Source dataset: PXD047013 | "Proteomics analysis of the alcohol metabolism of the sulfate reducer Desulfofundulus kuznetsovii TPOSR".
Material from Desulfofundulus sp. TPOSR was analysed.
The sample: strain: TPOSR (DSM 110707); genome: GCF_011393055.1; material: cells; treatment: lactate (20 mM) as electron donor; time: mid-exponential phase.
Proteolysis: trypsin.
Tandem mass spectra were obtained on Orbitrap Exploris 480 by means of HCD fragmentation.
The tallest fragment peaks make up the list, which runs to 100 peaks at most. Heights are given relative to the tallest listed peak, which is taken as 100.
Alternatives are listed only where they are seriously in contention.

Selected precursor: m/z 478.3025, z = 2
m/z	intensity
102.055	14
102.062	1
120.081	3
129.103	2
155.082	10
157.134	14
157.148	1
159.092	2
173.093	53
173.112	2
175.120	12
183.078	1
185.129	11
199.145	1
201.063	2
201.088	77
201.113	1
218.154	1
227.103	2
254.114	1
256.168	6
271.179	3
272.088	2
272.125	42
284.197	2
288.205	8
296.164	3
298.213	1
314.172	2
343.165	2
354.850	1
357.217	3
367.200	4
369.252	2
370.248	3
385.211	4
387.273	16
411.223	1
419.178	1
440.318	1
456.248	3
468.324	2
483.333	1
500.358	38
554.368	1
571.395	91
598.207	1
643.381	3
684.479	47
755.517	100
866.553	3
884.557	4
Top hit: AEALALVLR (very high)
Formula: C43H78N12O12
Error: +4.4 ppm
Bonds covered: 8 of 8
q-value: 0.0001
Protein: FecR family protein (SAMN02745219_00178, A0A1M6AKB5)
Position in protein: 148-156
Precursor neutral mass: 954.590 Da
Fragment ions: y_7 (755.517) | y_5 (571.395) | b_2 (201.088) | a_2 (173.093) | y_6 (684.479) | b_3 (272.125) | y_4 (500.358) | y_3 (387.273) | immonium E (102.055) | internal AL-CO (157.134) | y_1 (175.120) | internal AL (185.129) | y_2 (288.205) | internal ALA (256.168) | y_8 (884.557) | b_4-H2O (367.200) | b_4 (385.211) | y_3-NH3 (370.248) | b_5 (456.248) | internal EAL-H2O (296.164) | y_2-NH3 (271.179) | y_8-H2O (866.553) | a_4 (357.217) | internal ALV (284.197) | internal ALAL (369.252) | internal EAL (314.172) | b_3-H2O (254.114) | internal LAL (298.213) | y_4-NH3 (483.333) | b_2-H2O (183.078) | y_5-NH3 (554.368)